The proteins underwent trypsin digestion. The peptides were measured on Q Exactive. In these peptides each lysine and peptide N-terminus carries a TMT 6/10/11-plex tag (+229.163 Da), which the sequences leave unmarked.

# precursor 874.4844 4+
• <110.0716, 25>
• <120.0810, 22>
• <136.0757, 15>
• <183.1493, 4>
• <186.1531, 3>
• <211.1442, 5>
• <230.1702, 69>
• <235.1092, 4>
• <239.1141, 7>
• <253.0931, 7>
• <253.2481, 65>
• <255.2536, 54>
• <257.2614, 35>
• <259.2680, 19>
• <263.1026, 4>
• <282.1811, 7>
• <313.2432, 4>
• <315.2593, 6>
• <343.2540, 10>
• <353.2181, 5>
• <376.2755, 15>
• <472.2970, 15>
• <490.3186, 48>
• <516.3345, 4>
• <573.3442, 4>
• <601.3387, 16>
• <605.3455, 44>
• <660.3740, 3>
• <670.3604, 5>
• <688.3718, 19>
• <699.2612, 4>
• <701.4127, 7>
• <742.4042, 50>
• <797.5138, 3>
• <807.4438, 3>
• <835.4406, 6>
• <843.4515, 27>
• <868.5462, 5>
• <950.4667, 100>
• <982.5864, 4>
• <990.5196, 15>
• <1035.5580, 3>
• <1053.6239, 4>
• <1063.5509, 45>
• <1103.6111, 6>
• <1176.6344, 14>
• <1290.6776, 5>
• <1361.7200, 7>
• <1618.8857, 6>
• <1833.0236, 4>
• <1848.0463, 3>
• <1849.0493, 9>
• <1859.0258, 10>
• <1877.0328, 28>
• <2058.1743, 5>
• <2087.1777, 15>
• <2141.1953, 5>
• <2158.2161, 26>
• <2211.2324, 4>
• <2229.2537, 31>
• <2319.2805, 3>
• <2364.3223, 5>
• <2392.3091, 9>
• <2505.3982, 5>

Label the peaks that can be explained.
b6 at 950.4667, whole tag at 230.1702, y4 at 742.4042, y2 at 490.3186, b7 at 1063.5509, y3 at 605.3455, b17 at 2229.2537, b13 at 1877.0328, y5 at 843.4515, b16 at 2158.2161, immonium H at 110.0716, immonium F at 120.0810, b4 at 688.3718, b3 at 601.3387, b15 at 2087.1777, y1 at 376.2755, y6 at 990.5196, b2 at 472.2970, immonium Y at 136.0757, b8 at 1176.6344, b1 at 343.2540, b13-H2O at 1859.0258, b18 at 2392.3091, a13 at 1849.0493, PLA internal at 282.1811, b10 at 1361.7200, HD internal at 253.0931, TH internal at 239.1141, y7 at 1103.6111, y12 at 1618.8857, b5 at 835.4406, a1 at 315.2593, a18 at 2364.3223, PL internal at 211.1442, b4-H2O at 670.3604, PLAA internal at 353.2181, b16-NH3 at 2141.1953, b9 at 1290.6776, b19 at 2505.3982, GTK internal at 516.3345, PL-CO internal at 183.1493, FD internal at 263.1026, b17-H2O at 2211.2324, a3 at 573.3442, SF internal at 235.1092, y17 at 2319.2805, a7 at 1035.5580, a5 at 807.4438, a4 at 660.3740

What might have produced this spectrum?
  LEESFDLINAGTKPLAAYLFTHDNK [99%]

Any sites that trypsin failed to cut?
Missed sites: 0.

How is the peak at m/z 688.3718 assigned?
The annotation at m/z 688.3718 is b4, which stands for the first 4 residues (LEES), charge 1+.